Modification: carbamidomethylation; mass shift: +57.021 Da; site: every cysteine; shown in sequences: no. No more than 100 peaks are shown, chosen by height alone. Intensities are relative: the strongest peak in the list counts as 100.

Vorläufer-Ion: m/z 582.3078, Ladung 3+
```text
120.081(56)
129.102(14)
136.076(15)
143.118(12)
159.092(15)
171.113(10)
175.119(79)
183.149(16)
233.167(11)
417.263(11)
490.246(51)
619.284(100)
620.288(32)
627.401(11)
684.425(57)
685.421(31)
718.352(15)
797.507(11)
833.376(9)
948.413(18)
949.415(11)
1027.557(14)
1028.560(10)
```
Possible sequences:
1) LFRPLGIDDVEWER - 0.99
Modifications: none | Calculated monoisotopic mass: 1743.8944 Da | Intensity explained: 87% | Bond coverage: 9 of 13 | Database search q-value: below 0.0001 | Measured neutral mass: 1743.902 Da
Peaks accounted for: 175.12 y1, 490.25 y3, 619.28 y4, 718.35 y5, 833.38 y6, 948.41 y7, 417.26 b3, 627.40 b5, 684.43 b6, 797.51 b7, 1027.56 b9, 233.17 a2, 143.12 int LG-CO, 171.11 int LG, 120.08 imm F, 159.09 imm W, 620.29 y4 isotope, 949.42 y7 isotope, 1028.56 b9 isotope

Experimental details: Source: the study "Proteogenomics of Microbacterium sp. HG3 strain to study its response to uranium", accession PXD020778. The sample material stems from Microbacterium sp. Sample conditions: strain: HG3. Enzymatic digestion was performed using trypsin. The spectra were recorded on Q Exactive HF.